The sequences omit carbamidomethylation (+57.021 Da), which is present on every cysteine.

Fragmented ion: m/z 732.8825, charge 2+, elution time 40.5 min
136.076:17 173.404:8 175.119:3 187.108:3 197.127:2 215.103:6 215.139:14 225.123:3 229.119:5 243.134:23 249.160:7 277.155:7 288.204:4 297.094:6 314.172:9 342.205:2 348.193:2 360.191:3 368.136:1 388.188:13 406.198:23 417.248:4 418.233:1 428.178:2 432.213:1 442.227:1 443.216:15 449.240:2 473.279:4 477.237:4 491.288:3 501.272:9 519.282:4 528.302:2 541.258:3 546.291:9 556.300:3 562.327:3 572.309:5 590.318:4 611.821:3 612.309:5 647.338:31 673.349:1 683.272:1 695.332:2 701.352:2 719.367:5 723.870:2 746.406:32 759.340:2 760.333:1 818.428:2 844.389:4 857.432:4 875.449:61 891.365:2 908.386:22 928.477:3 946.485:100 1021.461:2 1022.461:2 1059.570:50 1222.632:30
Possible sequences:
1) ELYLAEVTEELR: 99%
Mods: none
Formula: C65H105N15O23
Theoretical neutral mass: 1463.7508 Da
Precursor error: -0.2 ppm
Matched intensity: 82%
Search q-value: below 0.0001
Source protein: Bifunctional (P)ppGpp synthase/hydrolase RelA (relA, A0A0D8FXI1)
Position in protein: 211-222
Residues whose order the peaks leave open: E1-L2
Peak annotations: 136.076 -> immonium Y, 175.119 -> y1, 215.139 -> a2, 225.123 -> b2-18, 229.119 -> internal EV, 243.134 -> b2, 249.160 -> internal LY-28, 277.155 -> internal LY, 288.204 -> y2, 314.172 -> internal LAE, 348.193 -> internal YLA, 388.188 -> b3-18, 406.198 -> b3, 417.248 -> y3, 477.237 -> internal YLAE, 491.288 -> a4, 501.272 -> b4-18, 519.282 -> b4, 546.291 -> y4, 562.327 -> a5, 572.309 -> b5-18, 590.318 -> b5, 611.821 -> y10^2, 647.338 -> y5, 701.352 -> b6-18, 719.367 -> b6, 746.406 -> y6, 818.428 -> b7, 857.432 -> y7-18, 875.449 -> y7, 928.477 -> y8-18, 946.485 -> y8, 1059.570 -> y9, 1222.632 -> y10

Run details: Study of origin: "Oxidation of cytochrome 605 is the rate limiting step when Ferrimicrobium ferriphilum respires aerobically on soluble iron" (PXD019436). The analysed material came from Ferrimicrobium acidiphilum DSM 19497. Recorded for this sample: strain: DSM 19497; material: cells. Protease: trypsin. For these measurements the instrument was Orbitrap Fusion and fragmentation was done by HCD.